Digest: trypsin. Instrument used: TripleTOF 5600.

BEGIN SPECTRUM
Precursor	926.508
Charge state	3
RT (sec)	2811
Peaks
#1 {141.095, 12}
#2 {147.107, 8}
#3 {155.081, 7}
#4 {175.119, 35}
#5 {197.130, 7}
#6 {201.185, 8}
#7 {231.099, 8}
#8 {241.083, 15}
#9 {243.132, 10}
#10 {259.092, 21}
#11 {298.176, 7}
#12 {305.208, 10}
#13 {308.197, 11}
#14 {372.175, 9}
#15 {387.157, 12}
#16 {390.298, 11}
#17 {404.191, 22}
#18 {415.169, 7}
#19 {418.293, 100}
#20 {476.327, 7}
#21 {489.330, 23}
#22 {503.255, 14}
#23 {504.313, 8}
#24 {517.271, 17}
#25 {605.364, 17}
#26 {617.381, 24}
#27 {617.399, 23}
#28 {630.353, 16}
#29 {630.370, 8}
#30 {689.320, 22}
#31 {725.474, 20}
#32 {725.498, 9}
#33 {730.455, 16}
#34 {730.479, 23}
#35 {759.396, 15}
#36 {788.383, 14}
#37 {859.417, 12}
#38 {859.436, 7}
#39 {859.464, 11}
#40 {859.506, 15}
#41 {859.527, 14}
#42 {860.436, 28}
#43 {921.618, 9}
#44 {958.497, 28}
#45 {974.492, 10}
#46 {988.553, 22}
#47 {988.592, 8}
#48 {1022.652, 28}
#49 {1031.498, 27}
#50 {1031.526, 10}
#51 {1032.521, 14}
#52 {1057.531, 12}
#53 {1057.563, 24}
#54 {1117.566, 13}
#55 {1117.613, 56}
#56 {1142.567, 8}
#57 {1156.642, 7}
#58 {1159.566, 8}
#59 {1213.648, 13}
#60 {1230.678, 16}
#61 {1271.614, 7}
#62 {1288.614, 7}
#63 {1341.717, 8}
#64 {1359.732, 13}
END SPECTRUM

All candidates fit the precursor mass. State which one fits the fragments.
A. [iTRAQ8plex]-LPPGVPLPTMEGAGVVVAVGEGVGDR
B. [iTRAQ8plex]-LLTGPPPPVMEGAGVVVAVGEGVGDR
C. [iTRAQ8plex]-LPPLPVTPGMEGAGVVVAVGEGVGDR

The peptide is [iTRAQ8plex]-LPPLPVTPGMEGAGVVVAVGEGVGDR (C). Ion matches (b and y): 11 for A, 11 for B and 14 for C.

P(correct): 0.99
Matched peaks: 175.119 -> y1 +R, 503.255 -> y5, 689.320 -> y7 +GE, 788.383 -> y8 +V, 859.436 -> y9 +A, 958.497 -> y10 +V, 1057.563 -> y11 +V, 1156.642 -> y12 +V, 1213.648 -> y13 +G, 1341.717 -> y15 +GA, 418.293 -> b1 +[iTRAQ8plex]-L, 725.474 -> b4 +PPL, 921.618 -> b6 +PV, 1022.652 -> b7 +T, 390.298 -> a1, 298.176 -> int PVT, 308.197 -> int PPL, 504.313 -> int PPLPV, 605.364 -> int PPLPVT